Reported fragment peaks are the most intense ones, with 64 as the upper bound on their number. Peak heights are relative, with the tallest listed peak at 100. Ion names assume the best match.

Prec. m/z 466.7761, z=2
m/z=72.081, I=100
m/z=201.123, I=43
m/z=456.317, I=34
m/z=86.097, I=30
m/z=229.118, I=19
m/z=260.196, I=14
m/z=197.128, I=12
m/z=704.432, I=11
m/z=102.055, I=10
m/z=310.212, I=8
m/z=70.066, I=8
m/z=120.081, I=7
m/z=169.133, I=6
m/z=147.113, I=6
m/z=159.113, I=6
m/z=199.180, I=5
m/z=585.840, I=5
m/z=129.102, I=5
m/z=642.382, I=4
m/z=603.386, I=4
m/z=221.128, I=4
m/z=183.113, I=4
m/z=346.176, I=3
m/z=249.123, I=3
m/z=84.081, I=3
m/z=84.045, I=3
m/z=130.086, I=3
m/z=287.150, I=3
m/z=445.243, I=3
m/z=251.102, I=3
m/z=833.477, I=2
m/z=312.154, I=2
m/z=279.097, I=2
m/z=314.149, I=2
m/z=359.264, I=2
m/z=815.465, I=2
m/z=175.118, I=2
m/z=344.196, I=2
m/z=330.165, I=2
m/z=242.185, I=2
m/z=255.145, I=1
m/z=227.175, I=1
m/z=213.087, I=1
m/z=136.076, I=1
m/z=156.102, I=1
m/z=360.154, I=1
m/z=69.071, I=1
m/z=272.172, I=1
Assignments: 147.113 [y1], 260.196 [y2], 359.264 [y3], 456.317 [y4], 603.386 [y5], 704.432 [y6], 833.477 [y7], 229.118 [b2], 330.165 [b3], 129.102 [y1-H2O], 130.086 [y1-NH3], 242.185 [y2-H2O], 815.465 [y7-H2O], 312.154 [b3-H2O], 201.123 [a2], 169.133 [internal PV-CO], 197.128 [internal PV], 221.128 [internal TF-CO], 249.123 [internal TF], 310.212 [internal PVL], 344.196 [internal FPV], 346.176 [internal TFP], 445.243 [internal TFPV], 70.066 [immonium P], 72.081 [immonium V], 84.045 [immonium E-H2O], 84.081 [immonium K-NH3], 86.097 [immonium L/I], 102.055 [immonium E], 120.081 [immonium F]
Peptide: VETFPVLK (prob. 0.99)
Mods: none; Calculated monoisotopic mass: 931.5379 Da; Error: -0.2 ppm; Share of listed intensity explained: 89%; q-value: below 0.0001; Observed mass: 931.538 Da

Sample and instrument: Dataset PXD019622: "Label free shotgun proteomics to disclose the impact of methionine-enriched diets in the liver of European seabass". The sample under study is from Dicentrarchus labrax. Recorded for this sample: material: liver; time: 85 days of feeding. The protease here was trypsin. Instrument of acquisition: Q Exactive.